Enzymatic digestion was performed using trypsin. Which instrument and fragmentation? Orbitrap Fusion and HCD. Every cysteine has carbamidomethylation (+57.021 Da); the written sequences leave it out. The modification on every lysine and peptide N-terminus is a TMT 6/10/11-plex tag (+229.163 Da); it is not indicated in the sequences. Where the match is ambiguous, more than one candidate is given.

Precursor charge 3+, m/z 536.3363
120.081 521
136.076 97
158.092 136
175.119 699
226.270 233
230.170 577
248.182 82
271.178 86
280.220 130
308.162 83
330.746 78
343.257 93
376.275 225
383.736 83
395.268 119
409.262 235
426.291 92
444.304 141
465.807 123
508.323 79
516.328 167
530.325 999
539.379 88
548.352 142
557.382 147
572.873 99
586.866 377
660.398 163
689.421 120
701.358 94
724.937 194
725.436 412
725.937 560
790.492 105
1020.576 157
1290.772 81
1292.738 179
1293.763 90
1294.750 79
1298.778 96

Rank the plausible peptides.
KTELEIFIR
Estimated probability: 99%

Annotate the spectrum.
120.081,imm(F)
158.092,y1-NH3
175.119,y1
230.170,cleaved tag
271.178,y2-NH3
409.262,b3^2+
465.807,b4^2+
530.325,b5^2+
548.352,y4
586.866,b6^2+
660.398,b7^2+
790.492,y6
1020.576,y8

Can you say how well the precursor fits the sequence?
Against the calculated m/z of 536.3359, the error is +0.7 ppm.

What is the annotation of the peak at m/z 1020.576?
Ion: y8. m/z: 1020.576. Corresponds to the last 8 residues (TELEIFIR), charge 1+.

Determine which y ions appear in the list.
y1, y4, y6 and y8.